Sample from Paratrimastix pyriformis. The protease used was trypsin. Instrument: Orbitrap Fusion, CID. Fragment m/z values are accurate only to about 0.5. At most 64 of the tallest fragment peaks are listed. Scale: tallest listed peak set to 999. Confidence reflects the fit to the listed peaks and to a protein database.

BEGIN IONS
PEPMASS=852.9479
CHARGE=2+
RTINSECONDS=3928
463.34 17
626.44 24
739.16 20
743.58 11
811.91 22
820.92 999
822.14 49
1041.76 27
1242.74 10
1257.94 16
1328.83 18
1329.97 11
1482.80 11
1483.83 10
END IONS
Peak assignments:
463.34	y2 +SK(tmt)
626.44	y3 +Y
1041.76	y7
1242.74	b9
Best match: (tmt)-M(ox)ASQ(deam)SSQLYSK(tmt)
Conf.: high
Alternative assignments: (tmt)-M(ox)ASQSSQ(deam)LYSK(tmt) [very low]
The peaks do not settle the modification site.
Modified residues: a TMT 6/10/11-plex tag on the N-terminus, oxidation on M1, deamidation on Q4 and a TMT 6/10/11-plex tag on K11; Monoisotopic mass: 1703.8806 Da; Error: +0.4 ppm; Matched intensity: 6%; Bonds covered: 3 of 10; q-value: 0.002; Protein match: NAD(P) transhydrogenase, mitochondrial (PAPYR_8461, B0F474); Protein positions: 860-870; Order not shown by the fragments: M1-Q4, S5-L8, S10-K11